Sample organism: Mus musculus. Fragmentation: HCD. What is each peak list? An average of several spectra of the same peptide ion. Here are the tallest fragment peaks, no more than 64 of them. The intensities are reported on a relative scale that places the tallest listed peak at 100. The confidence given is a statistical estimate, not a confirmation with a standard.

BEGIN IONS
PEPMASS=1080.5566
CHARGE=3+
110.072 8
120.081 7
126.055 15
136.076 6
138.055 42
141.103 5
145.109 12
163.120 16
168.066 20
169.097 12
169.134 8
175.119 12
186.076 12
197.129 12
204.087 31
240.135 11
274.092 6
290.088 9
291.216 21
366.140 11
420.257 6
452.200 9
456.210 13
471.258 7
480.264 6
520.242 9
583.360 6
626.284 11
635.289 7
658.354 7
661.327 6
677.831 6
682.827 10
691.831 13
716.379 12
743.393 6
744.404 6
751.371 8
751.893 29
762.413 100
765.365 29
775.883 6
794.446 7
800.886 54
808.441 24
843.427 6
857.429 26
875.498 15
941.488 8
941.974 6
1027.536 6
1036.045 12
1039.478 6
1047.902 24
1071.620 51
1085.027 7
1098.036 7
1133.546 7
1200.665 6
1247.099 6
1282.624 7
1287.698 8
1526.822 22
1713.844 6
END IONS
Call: [iTRAQ4plex]-RRGSGS[Phospho]VDETLFALPAASEPVIPSSAEK[iTRAQ4plex]
Probability correct: 50%
Lower-ranked matches: [iTRAQ4plex]-RRGS[Phospho]GSVDETLFALPAASEPVIPSSAEK[iTRAQ4plex] (45%)
The peaks do not settle the modification site.
Source protein: Reticulon-4 (Rtn4, Q99P72)
Peak identities under the best match: 120.081 [imm(F)], 141.103 [int. PA-28], 145.109 [tag ion], 169.097 [int. PA], 169.134 [int. PV-28], 197.129 [int. PV], 240.135 [int. PAA], 291.216 [y(1)], 420.257 [y(2)], 456.210 [int. PAASE], 471.258 [b(8)-98^2], 520.242 [b(8)^2], 583.360 [b(4)-18], 626.284 [b(10)-18^2], 635.289 [b(10)^2], 682.827 [b(11)-18^2], 691.831 [b(11)^2], 716.379 [b(12)-98^2], 744.404 [y(6)-18], 751.893 [b(13)-98^2], 762.413 [y(6)], 765.365 [b(12)^2], 800.886 [b(13)^2], 808.441 [b(14)-98^2], 857.429 [b(14)^2], 875.498 [y(7)], 1036.045 [b(19)-98^2], 1039.478 [b(8)], 1047.902 [precursor-98^3], 1071.620 [y(9)], 1085.027 [b(19)^2], 1133.546 [b(20)^2], 1200.665 [y(10)], 1282.624 [y(23)-18^2], 1287.698 [y(11)], 1526.822 [y(14)], 1713.844 [b(14)]